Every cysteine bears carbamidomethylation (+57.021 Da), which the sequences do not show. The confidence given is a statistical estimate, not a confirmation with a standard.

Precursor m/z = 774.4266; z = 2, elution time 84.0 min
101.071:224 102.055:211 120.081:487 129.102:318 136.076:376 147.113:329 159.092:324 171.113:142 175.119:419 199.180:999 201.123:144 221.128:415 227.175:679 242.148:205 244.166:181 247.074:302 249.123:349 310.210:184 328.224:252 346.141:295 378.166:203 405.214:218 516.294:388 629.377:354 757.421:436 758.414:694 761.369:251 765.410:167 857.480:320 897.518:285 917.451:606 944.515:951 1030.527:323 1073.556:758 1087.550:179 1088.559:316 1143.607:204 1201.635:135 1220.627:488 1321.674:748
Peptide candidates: {"LITFESVELNVQR": "99%"}
Molecular formula: C69H114N18O22
Calculated mass: 1546.8355 Da
Bonds covered: 9 of 12
Protein's organism: Marchantia polymorpha
Measured neutral mass: 1546.839 Da
Matched peaks: 199.180 [a2]; 944.515 [y8]; 1073.556 [y9]; 1321.674 [y11]; 758.414 [y6]; 227.175 [b2]; 1220.627 [y10]; 120.081 [Imm-F]; 175.119 [y1]; 221.128 [internal-TF-CO]; 516.294 [y4]; 629.377 [y5]; 249.123 [internal-TF]; 857.480 [y7]; 328.224 [b3]; 101.071 [Imm-Q]; 102.055 [Imm-E]; 378.166 [internal-TFE]; 310.210 [b3-H2O]

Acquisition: Sample source (organism): Marchantia polymorpha. The sample: run type: fraction series; material: thallus with rhizoids; pooled conditions: Tak-1, Tak-2, Mpfer-1, Mpmri-1; extract: strong cation exchange fractionation; fraction: SCX fraction 8. enzyme=trypsin. MS instrument: Q Exactive Plus | fragmentation: HCD.